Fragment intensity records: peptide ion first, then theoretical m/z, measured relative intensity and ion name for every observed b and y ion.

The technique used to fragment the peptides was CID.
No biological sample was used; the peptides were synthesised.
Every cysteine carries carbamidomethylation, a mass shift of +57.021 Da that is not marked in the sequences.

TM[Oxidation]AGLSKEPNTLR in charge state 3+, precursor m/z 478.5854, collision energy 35
175.119 1 y1
249.090 10 b2
300.677 9 y5²⁺
320.127 4 b3
377.149 3 b4
389.251 2 y3
417.705 5 b8²⁺
429.246 3 y7²⁺
466.231 5 b9²⁺
472.762 16 y8²⁺
490.233 2 b5
503.294 2 y4
529.304 6 y9²⁺
557.814 16 y10²⁺
593.333 100 y11²⁺
600.346 14 y5
666.851 6 y12²⁺
705.360 2 b7
729.389 3 y6
834.403 2 b8

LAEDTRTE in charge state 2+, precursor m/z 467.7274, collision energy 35
148.060 4 y1
185.128 42 b2
249.108 10 y2
314.171 13 b3
375.667 8 y6²⁺
394.201 6 b7²⁺
405.209 6 y3
411.185 3 y7²⁺
429.198 10 b4
506.257 16 y4
530.246 2 b5
621.284 31 y5
686.347 6 b6
750.326 100 y6
787.394 5 b7
821.364 12 y7

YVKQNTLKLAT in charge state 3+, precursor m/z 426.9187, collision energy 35
263.139 25 b2
317.171 4 b5²⁺
323.710 5 y6²⁺
367.695 68 b6²⁺
432.282 9 y4
508.809 100 y9²⁺
519.293 2 b4
545.366 46 y5
558.343 14 y10²⁺
580.345 60 b10²⁺
633.336 4 b5
646.413 4 y6
734.383 28 b6

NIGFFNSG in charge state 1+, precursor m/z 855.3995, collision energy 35
277.114 3 y3
285.156 7 b3
424.183 14 y4
432.224 30 b4
571.251 14 y5
579.293 50 b5
628.273 74 y6
693.336 64 b6
741.357 36 y7
780.367 100 b7

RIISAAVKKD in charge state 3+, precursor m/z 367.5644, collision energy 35
131.574 3 y2²⁺
134.045 12 y1
195.621 3 y3²⁺
235.658 5 b4²⁺
245.155 28 y4²⁺
262.140 45 y2
270.192 22 b2
271.176 9 b5²⁺
280.674 82 y5²⁺
306.695 14 b6²⁺
316.192 42 y6²⁺
356.229 94 b7²⁺
359.708 52 y7²⁺
383.277 54 b3
390.235 54 y3
416.250 12 y8²⁺
420.277 6 b8²⁺
470.309 65 b4
472.792 26 y9²⁺
484.324 42 b9²⁺
489.303 66 y4
541.346 100 b5
560.340 65 y5
612.383 45 b6
631.377 14 y6
711.451 17 b7
718.409 6 y7
831.493 2 y8
839.546 6 b8

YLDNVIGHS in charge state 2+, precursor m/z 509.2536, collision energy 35
243.109 4 y2
277.155 29 b2
300.130 27 y3
313.666 2 y6²⁺
371.180 2 y7²⁺
392.182 12 b3
413.214 47 y4
427.722 5 y8²⁺
456.732 14 b8²⁺
605.293 23 b5
626.326 13 y6
718.377 10 b6
741.353 100 y7
854.437 6 y8

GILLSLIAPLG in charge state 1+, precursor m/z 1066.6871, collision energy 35
397.281 2 b4
484.313 5 b5
583.381 2 y6
597.397 22 b6
670.413 2 y7
710.481 26 b7
781.518 100 b8
783.497 1 y8
878.571 8 b9
991.655 29 b10

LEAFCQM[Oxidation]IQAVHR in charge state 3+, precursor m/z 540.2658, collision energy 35
243.134 11 b2
314.171 2 b3
482.283 2 y4
499.764 1 y8²⁺
579.779 7 y9²⁺
610.342 2 y5
653.313 12 y10²⁺
688.832 100 y11²⁺
753.353 11 y12²⁺

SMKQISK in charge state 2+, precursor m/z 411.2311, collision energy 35
147.113 9 y1
219.080 9 b2
234.145 16 y2
294.662 2 b5²⁺
302.195 19 y5²⁺
338.178 1 b6²⁺
347.229 12 y3
367.715 24 y6²⁺
475.287 36 y4
588.317 14 b5
603.382 100 y5
675.349 14 b6
734.423 2 y6

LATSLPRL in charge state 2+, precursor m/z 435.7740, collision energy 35
185.128 39 b2
286.176 18 b3
288.203 1 y2
343.713 46 y6²⁺
370.227 9 b7²⁺
373.208 6 b4
379.232 24 y7²⁺
385.256 79 y3
486.292 41 b5
498.340 18 y4
585.372 30 y5
686.420 100 y6
739.446 3 b7
757.457 7 y7

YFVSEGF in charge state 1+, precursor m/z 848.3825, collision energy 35
311.139 28 b2
352.150 6 y3
410.207 28 b3
439.182 51 y4
497.239 21 b4
538.251 56 y5
626.282 100 b5
683.304 64 b6
685.319 5 y6

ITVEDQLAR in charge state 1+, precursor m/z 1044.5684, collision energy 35
359.240 2 y3
487.299 100 y4
558.277 4 b5
602.326 46 y5
686.336 7 b6
731.368 4 y6
799.420 9 b7
830.437 5 y7
870.457 8 b8
931.484 6 y8

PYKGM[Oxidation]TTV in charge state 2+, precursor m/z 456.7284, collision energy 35
219.134 9 y2
261.123 11 b2
320.182 2 y3
389.218 100 b3
398.189 28 b7²⁺
446.240 1 b4
524.238 2 y5
593.275 10 b5
652.333 30 y6
694.323 9 b6
795.371 7 b7
815.397 17 y7

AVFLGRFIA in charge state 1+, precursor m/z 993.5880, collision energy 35
318.181 11 b3
431.265 5 b4
488.287 7 b5
506.309 3 y4
563.330 5 y5
644.388 89 b6
676.414 17 y6
791.456 51 b7
823.482 13 y7
904.540 99 b8
922.551 100 y8